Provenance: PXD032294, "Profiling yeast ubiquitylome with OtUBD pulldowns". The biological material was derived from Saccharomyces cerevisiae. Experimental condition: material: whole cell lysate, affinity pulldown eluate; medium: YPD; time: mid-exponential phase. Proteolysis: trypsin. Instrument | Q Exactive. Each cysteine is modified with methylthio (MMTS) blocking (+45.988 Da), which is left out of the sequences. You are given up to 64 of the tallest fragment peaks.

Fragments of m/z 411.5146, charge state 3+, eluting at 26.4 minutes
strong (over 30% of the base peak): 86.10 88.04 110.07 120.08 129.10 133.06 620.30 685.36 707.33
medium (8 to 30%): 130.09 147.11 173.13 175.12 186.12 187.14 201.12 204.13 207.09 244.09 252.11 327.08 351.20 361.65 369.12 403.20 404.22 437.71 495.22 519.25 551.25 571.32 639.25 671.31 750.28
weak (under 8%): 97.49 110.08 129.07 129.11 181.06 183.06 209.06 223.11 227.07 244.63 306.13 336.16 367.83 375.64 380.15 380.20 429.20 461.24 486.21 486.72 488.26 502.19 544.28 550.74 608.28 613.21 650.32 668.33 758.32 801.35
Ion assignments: {"147.11": "y1", "204.13": "y2", "351.20": "y3", "488.26": "y4", "244.63": "y4 2+", "380.20": "y6 2+", "437.71": "y7 2+", "495.22": "y8 2+", "244.09": "b2", "129.10": "y1-H2O", "130.09": "y1-NH3", "186.12": "y2-H2O", "429.20": "y7-NH3 2+", "486.21": "y8-H2O 2+", "486.72": "y8-NH3 2+", "550.74": "y9-NH3 2+", "227.07": "b2-NH3", "613.21": "b5-NH3", "88.04": "a1", "502.19": "int. DDRD", "110.07": "imm H", "120.08": "imm F"}
Call: DQDDRDHFGK
Conf.: 99%
Mods: none | Molecular formula: C50H73N17O20 | Theoretical neutral mass: 1231.5218 Da | Mass error: +0.2 ppm | Explained intensity: 40% | Cleavages seen: 7 of 9 | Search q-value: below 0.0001 | From protein: DNA-directed RNA polymerase II subunit RPB2 (RPB2, P08518) | Location: 394-403 | Neutral mass: 1231.522 Da
Probably co-isolated: ISTDGATR/2 at m/z 410.71, with y1 175.12, b2 201.12, y4 404.22, y5 519.25, y6 620.30, y7 707.33